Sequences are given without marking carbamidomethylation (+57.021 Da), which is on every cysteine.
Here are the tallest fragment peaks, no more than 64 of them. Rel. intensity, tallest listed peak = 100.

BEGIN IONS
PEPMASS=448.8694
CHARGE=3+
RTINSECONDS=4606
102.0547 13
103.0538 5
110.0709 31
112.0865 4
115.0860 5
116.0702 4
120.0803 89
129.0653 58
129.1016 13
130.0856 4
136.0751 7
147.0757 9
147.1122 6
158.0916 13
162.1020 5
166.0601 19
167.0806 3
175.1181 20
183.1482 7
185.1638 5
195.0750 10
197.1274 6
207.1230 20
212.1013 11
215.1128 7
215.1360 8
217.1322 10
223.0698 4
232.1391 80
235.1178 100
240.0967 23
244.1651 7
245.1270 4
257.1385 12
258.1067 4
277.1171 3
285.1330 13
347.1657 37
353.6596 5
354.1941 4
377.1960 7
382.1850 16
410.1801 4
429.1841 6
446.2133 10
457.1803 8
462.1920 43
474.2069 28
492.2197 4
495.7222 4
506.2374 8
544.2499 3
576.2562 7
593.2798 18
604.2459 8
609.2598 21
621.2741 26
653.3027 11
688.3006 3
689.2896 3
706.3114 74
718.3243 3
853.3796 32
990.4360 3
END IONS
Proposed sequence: EQPHFPFDDGR - confident
Modified residues: none
Chemical formula: C60H81N17O19
Calculated monoisotopic mass: 1343.5895 Da
From protein: Galectin domain-containing protein (MEDL_66897, A0A8S3VNS3)
Organism: Mytilus edulis
Precursor neutral mass: 1343.586 Da
Peak labels: 102.0547 is a1, 110.0709 is imm. H, 112.0865 is imm. R-NH3, 120.0803 is imm. F, 158.0916 is y1-NH3, 175.1181 is y1, 207.1230 is int(PH-CO), 215.1128 is y2-NH3, 217.1322 is int(FP-CO), 232.1391 is y2, 235.1178 is int(PH), 240.0967 is b2-H2O, 245.1270 is int(FP), 257.1385 is int(HF-CO), 258.1067 is b2, 285.1330 is int(HF), 347.1657 is y3, 353.6596 is y6++, 382.1850 is int(PHF), 462.1920 is y4, 474.2069 is b4-H2O, 492.2197 is b4, 495.7222 is y8++, 544.2499 is y9++, 609.2598 is y5, 621.2741 is b5-H2O, 688.3006 is y6-H2O, 689.2896 is y6-NH3, 706.3114 is y6, 718.3243 is b6-H2O, 853.3796 is y7, 990.4360 is y8

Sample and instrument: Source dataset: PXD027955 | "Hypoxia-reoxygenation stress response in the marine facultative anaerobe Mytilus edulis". The material is from Mytilus edulis. Sample details: material: digestive gland mitochondria; extract: phosphoprotein enrichment; treatment: normoxic control. For digestion, trypsin was used. The instrument was Q Exactive.